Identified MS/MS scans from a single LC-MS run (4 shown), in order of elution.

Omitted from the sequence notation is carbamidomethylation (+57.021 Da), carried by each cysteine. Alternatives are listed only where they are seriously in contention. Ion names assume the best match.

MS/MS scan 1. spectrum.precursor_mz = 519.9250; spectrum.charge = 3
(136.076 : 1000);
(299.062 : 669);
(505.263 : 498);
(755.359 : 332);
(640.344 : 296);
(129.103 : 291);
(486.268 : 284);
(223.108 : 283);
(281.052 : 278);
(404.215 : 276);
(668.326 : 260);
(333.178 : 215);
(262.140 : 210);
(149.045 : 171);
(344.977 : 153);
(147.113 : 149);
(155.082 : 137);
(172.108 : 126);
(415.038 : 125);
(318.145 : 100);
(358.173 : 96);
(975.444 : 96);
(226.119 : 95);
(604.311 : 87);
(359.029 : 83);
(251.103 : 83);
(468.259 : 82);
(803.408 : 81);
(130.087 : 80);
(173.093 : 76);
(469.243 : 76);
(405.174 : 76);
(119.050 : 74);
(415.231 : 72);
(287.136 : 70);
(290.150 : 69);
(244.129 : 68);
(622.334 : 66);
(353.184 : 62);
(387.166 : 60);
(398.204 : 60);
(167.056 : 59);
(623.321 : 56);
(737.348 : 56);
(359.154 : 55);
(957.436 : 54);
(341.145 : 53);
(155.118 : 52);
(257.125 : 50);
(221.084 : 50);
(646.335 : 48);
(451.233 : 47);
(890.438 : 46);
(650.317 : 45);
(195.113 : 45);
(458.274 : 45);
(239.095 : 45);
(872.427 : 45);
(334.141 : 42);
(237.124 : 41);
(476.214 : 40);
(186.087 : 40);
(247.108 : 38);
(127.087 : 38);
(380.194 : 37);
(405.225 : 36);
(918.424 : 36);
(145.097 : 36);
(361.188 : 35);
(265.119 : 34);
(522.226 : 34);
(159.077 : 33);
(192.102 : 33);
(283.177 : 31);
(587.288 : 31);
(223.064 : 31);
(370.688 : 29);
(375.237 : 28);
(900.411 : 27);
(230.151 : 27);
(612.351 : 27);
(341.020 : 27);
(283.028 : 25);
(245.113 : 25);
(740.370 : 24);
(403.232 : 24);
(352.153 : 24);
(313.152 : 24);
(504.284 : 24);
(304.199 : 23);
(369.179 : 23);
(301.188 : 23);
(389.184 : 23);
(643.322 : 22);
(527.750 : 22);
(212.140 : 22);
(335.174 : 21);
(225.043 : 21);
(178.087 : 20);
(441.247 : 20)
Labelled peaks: y_1 +K 147.113, y_2 +N(deam) 262.140, y_3 +A 333.178, y_4 +A 404.215, y_5 +T 505.263, y_6 +Y 668.326, y_7 +S 755.359, y_8 +Y 918.424, y_9 +G 975.444, b_2 +KT 230.151, b_4 +GQ 415.231, b_5 +A 486.268, b_7 +PG 640.344, b_8 +Y 803.408, b_9 +S 890.438, y_1-H2O 129.103, y_1-NH3 130.087, y_2-NH3 245.113, y_5-H2O++ 244.129, y_6-H2O 650.317, y_7-H2O 737.348, y_7-H2O++ 369.179, y_8-H2O 900.411, y_9-H2O 957.436, y_10-H2O++ 527.750, b_2-H2O 212.140, b_4-NH3 398.204, b_5-H2O 468.259, b_5-NH3 469.243, b_7-H2O 622.334, b_7-NH3 623.321, b_9-H2O 872.427, a_5 458.274, a_7 612.351, int. PG-CO 127.087, int. TA-CO 145.097, int. PG 155.082, int. TG 159.077, int. TA 173.093, int. GQ 186.087, int. YS-CO 223.108, int. APG 226.119, int. YT-CO 237.124, int. YT-H2O 247.108, int. YS 251.103, int. GQA 257.125, int. YT 265.119, int. TGQ 287.136, int. PGY 318.145, int. SYT-H2O 334.141, int. SYT 352.153, int. TGQA 358.173, int. TAAN(deam) 359.154, int. APGY 389.184, immonium Y 136.076
Match: KTGQAPGYSYTAAN(deam)K 0.99
PTMs: deamidation on N14; Theoretical neutral mass: 1556.7471 Da

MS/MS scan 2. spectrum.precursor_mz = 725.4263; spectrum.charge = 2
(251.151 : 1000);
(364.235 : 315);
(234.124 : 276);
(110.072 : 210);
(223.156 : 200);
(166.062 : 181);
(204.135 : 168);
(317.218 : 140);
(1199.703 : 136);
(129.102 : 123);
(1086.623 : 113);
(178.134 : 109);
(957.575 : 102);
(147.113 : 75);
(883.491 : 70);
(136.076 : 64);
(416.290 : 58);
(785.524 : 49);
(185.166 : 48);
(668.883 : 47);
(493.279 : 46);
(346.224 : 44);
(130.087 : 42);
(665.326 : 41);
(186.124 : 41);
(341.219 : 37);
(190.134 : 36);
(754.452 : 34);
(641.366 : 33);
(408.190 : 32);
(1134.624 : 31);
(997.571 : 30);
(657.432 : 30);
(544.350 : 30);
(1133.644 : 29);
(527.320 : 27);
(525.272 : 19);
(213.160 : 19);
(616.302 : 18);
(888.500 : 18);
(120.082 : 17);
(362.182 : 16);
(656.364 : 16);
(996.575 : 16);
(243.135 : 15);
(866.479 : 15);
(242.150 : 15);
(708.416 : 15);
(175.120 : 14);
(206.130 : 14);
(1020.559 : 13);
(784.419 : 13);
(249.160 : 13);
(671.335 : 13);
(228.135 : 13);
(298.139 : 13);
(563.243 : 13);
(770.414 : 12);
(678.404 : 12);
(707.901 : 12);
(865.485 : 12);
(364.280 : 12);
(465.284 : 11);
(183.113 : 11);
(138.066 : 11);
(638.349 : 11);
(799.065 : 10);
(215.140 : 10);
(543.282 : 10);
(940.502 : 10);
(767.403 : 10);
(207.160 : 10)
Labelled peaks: y_1 +K 147.113, y_2 +G 204.135, y_3 +L 317.218, y_4 +V 416.290, y_5 +Q 544.350, y_6 +L 657.432, y_7 +K 785.524, y_9 +GN(deam) 957.575, y_10 +E 1086.623, y_11 +L 1199.703, y_12++ +H 668.883, b_2 +LH 251.151, b_3 +L 364.235, b_4 +E 493.279, b_6 +GN(deam) 665.326, b_10 1133.644, y_1-H2O 129.102, y_1-NH3 130.087, y_2-H2O 186.124, y_5-NH3 527.320, b_3-H2O 346.224, b_8-H2O 888.500, a_2 223.156, a_4 465.284, int. VL-CO 185.166, int. VL 213.160, int. LE-CO 215.140, int. QV 228.135, int. LQ 242.150, int. LE 243.135, int. LQV 341.219, immonium H 110.072
Match: LHLEGN(deam)KLQVLGK 0.99
PTMs: deamidation on N6; Theoretical neutral mass: 1448.8351 Da

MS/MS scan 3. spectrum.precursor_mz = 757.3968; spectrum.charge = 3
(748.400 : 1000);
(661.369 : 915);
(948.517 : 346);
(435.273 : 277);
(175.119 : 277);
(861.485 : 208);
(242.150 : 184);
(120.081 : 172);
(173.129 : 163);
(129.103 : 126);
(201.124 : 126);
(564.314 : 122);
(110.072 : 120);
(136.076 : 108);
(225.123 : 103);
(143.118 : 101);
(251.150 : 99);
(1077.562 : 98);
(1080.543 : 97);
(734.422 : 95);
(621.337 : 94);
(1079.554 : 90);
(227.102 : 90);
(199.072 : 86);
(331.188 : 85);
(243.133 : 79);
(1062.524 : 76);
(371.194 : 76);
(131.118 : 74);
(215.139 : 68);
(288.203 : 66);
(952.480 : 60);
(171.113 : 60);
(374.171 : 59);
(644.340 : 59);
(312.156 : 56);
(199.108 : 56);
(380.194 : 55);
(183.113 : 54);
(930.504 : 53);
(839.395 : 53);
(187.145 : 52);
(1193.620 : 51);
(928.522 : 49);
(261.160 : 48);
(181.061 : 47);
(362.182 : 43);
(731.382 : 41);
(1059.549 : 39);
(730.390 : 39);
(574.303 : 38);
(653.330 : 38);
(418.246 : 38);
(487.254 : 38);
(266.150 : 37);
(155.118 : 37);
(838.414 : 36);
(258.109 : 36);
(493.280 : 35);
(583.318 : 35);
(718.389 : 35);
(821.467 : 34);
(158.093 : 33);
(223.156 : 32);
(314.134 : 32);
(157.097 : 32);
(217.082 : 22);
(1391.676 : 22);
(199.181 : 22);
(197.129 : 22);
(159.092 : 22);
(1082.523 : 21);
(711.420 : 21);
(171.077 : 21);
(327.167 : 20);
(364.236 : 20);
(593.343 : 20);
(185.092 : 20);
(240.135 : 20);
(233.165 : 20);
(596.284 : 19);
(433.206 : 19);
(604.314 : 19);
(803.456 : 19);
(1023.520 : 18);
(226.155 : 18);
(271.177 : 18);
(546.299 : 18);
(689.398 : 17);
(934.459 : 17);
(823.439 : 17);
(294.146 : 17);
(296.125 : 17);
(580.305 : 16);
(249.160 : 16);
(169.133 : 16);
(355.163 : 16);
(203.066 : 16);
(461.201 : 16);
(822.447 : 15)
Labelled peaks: y_1 +R 175.119, y_2 +L 288.203, y_3 +F 435.273, y_4 +E 564.314, y_5 +P 661.369, y_5++ 331.188, y_6 +S 748.400, y_7 +L 861.485, y_8 +S 948.517, y_9 +E 1077.562, b_2 +LQ 242.150, b_3 +E 371.194, b_5 +LH 621.337, b_6 +L 734.422, b_9 +SSN(deam) 1023.520, b_10 +G 1080.543, b_11 +L 1193.620, y_1-NH3 158.093, y_2-NH3 271.177, y_3-NH3 418.246, y_4-H2O 546.299, y_5-NH3 644.340, y_6-H2O 730.390, y_8-H2O 930.504, y_9-H2O 1059.549, b_2-NH3 225.123, b_5-NH3 604.314, b_10-H2O 1062.524, b_13-H2O 1391.676, a_5 593.343, int. GL-CO 143.118, int. SP-CO 157.097, int. GL 171.113, int. LS-CO 173.129, int. LS-H2O 183.113, int. SP 185.092, int. ES-H2O 199.072, int. PE-CO 199.108, int. LS 201.124, int. SN(deam) 203.066, int. EL-CO 215.139, int. ES 217.082, int. LH-CO 223.156, int. PE 227.102, int. FL-CO 233.165, int. EL 243.133, int. LH 251.150, int. QE 258.109, int. FL 261.160, int. SPE-H2O 296.125, int. SPE 314.134, int. ELH-H2O 362.182, int. LHL 364.236, int. PEF 374.171, int. ELH 380.194, int. PEFL 487.254, int. ELHL 493.280, immonium H 110.072, immonium F 120.081
Match: LQELHLSSN(deam)GLESLSPEFLR 0.99
PTMs: deamidation on N9; Theoretical neutral mass: 2269.1590 Da

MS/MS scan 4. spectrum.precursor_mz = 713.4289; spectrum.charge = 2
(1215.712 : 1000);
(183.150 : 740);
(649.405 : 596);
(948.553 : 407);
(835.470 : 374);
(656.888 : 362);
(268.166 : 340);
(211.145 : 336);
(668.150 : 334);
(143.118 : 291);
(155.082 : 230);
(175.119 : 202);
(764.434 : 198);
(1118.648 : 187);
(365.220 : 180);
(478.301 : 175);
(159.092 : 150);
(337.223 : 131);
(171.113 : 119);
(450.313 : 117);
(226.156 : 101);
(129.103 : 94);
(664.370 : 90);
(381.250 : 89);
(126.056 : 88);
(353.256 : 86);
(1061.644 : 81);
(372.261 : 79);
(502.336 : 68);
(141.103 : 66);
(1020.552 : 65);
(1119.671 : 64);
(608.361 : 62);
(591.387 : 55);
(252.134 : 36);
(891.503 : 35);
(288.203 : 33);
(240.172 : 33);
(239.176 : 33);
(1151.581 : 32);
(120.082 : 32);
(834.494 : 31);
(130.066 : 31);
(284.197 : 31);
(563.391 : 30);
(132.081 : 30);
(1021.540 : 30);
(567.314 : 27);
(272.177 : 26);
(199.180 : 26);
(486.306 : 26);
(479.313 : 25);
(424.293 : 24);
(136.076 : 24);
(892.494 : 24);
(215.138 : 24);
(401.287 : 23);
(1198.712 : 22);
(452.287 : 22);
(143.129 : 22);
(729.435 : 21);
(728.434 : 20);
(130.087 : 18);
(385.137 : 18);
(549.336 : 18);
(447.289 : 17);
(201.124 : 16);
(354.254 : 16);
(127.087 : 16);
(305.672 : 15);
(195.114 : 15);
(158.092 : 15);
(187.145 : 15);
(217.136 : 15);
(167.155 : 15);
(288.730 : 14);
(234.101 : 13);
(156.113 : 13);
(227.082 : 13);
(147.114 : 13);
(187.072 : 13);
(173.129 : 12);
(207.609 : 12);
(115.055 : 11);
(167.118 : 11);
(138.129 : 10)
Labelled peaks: y_1 +R 175.119, y_2 +L 288.203, y_3 +L 401.287, y_4 +T 502.336, y_5 +F 649.405, y_6 +N(deam) 764.434, y_7 +A 835.470, y_8 +L 948.553, y_9 +L 1061.644, y_11 +PG 1215.712, y_11++ 608.361, y_12++ +P 656.888, b_2 +LP 211.145, b_4 +PG 365.220, b_5 +L 478.301, b_6 +L 591.387, y_1-NH3 158.092, a_2 183.150, a_4 337.223, a_6 563.391, int. PG-CO 127.087, int. GL-CO 143.118, int. PG 155.082, int. PP-CO 167.118, int. GL 171.113, int. AN(deam) 187.072, int. TL-CO 187.145, int. PP 195.114, int. TL 215.138, int. PPG 252.134, int. PGL 268.166, int. GLL 284.197, int. PGLL 381.250, int. PGLLA 452.287, int. PPGLLA 549.336, int. PGLLAN(deam) 567.314, immonium F 120.082
Match: LPPGLLAN(deam)FTLLR 0.99
PTMs: deamidation on N8; Theoretical neutral mass: 1424.8391 Da

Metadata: The material is from Homo sapiens. The sample was digested using trypsin. Fragmentation = HCD.